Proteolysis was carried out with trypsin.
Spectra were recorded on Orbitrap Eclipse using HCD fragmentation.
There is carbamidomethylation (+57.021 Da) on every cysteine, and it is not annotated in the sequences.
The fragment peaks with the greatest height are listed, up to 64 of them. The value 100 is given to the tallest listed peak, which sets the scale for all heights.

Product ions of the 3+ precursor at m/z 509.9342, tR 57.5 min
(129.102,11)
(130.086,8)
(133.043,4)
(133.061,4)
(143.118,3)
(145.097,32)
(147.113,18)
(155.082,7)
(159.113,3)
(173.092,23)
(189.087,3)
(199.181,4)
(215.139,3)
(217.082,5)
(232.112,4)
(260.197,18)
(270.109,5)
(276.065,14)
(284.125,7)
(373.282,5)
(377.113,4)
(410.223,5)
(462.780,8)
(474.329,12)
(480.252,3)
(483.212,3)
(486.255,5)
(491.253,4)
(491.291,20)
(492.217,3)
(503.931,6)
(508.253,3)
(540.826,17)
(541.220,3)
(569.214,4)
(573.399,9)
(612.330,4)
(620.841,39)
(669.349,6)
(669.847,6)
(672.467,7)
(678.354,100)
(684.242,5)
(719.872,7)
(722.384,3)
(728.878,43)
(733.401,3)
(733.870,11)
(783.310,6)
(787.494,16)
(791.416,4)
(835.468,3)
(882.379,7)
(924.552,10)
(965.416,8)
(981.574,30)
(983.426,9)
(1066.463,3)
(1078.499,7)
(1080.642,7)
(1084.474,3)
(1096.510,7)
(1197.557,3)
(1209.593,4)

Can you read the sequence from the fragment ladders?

At charge 3+, a precursor m/z of 509.9342 gives a neutral mass of 1526.781 Da.

y ions: C-terminus first, starting mass water plus a proton (19.018):
y1 147.113: +128.095 = K
y2 260.197: +113.084 = L/I
y3 373.282: +113.085 = L/I
y4 474.329: +101.047 = T
y5 573.399: +99.070 = V
y6 672.467: +99.068 = V
y7 787.494: +115.027 = D
y8 924.552: +137.058 = H
y9 981.574: +57.022 = G
y10 1080.642: +99.068 = V
Interval from the last y ion to the full peptide (MH+): 447.15 = residues not identified by this step

That gives <gap 447.15>VGHDVVTLLK; these steps do not settle the rest. Leu and Ile weigh the same, so both are written L.

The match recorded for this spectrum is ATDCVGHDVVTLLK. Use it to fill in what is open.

447.15: ATDC[+57.0215], 447.142 by calculation
Calculated mass 1526.776 Da; observed 1526.781 Da.

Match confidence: 0.99
Fragment matches: 129.10 y1-H2O+, 130.09 y1-NH3+, 133.04 C(cam) immonium, 145.10 a2+, 147.11 y1+, 155.08 b2-H2O+, 173.09 b2+, 189.09 internal TD-CO, 215.14 internal TL, 217.08 internal TD, 260.20 y2+, 270.11 b3-H2O+, 276.07 internal DC, 373.28 y3+, 377.11 internal TDC, 462.78 y8++, 474.33 y4+, 486.26 y13+++, 491.29 y9++, 503.93 p-H2O+++, 540.83 y10++, 573.40 y5+, 612.33 y11-NH3++, 620.84 y11++, 669.35 y12-H2O++, 669.85 y12-NH3++, 672.47 y6+, 678.35 y12++, 719.87 y13-H2O++, 728.88 y13++, 787.49 y7+, 924.55 y8+, 981.57 y9+, 1080.64 y10+